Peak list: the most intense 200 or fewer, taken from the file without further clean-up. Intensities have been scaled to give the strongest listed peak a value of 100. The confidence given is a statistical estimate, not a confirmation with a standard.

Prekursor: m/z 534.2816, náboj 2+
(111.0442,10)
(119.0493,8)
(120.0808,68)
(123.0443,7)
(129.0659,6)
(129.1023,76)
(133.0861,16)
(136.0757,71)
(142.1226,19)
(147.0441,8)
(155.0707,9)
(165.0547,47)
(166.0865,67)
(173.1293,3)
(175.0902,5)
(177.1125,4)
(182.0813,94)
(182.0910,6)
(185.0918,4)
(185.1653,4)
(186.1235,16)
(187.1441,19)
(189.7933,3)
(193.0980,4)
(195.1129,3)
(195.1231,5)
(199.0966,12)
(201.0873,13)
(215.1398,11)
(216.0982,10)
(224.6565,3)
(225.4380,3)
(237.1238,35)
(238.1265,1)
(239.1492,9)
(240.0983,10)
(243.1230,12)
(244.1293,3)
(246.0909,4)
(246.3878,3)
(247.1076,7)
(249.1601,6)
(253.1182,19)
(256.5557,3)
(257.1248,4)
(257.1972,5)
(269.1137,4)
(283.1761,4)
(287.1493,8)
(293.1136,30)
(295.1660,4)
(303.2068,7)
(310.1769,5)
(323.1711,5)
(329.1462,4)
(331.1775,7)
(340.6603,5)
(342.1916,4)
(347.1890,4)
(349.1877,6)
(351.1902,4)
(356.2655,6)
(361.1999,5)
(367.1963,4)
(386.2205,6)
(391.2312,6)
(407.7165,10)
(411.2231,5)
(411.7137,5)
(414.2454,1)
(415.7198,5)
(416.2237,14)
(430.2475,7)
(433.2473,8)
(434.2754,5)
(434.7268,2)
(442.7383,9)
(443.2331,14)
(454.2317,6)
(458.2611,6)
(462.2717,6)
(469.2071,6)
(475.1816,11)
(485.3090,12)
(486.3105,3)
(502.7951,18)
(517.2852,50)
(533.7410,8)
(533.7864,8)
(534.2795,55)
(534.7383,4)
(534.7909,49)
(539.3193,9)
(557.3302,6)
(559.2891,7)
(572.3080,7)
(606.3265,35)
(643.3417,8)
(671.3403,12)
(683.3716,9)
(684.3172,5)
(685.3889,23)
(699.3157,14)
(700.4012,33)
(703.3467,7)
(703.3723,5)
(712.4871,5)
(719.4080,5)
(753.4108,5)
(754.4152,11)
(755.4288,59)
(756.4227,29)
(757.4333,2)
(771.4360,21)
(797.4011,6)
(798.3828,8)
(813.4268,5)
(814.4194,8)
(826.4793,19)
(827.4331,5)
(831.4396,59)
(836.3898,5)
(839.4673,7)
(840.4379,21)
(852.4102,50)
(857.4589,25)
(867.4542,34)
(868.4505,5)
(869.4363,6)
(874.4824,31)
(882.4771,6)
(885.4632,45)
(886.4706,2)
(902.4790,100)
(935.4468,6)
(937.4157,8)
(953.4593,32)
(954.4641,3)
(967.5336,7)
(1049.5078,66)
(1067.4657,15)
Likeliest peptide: KKVETNMAF, probability 99%
Modified residues: none | Formula: C47H78N12O14S | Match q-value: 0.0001 | From protein: Plasma protease C1 inhibitor (SERPING1, P05155) | Organism: Homo sapiens | Order not fixed by the main ion series: T5-N6
Annotated peaks: 120.08 -> imm F | 166.09 -> y1+ | 237.12 -> y2+ | 238.13 -> y2+ 13C | 257.20 -> b2+ | 342.19 -> b6-NH3++ | 356.27 -> b3+ | 416.22 -> b7++ | 442.74 -> b8-H2O++ | 443.23 -> b8-NH3++ | 458.26 -> int KVET | 485.31 -> b4+ | 486.31 -> b4+ 13C | 534.28 -> parent++ | 683.37 -> b6-NH3+ | 700.40 -> b6+ | 813.43 -> b7-H2O+ | 814.42 -> b7-NH3+ | 831.44 -> b7+ | 874.48 -> a8+ | 902.48 -> b8+

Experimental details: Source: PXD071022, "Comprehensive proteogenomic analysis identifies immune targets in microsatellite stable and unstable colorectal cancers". Sampled organism(s): Homo sapiens. The sample: material: primary tumor tissue (colon); clinical group: colorectal adenocarcinoma; extract: HLA class I peptides (W6/32 immunoprecipitation). Prep note: protease digestion skipped. Instrument: Orbitrap Ascend.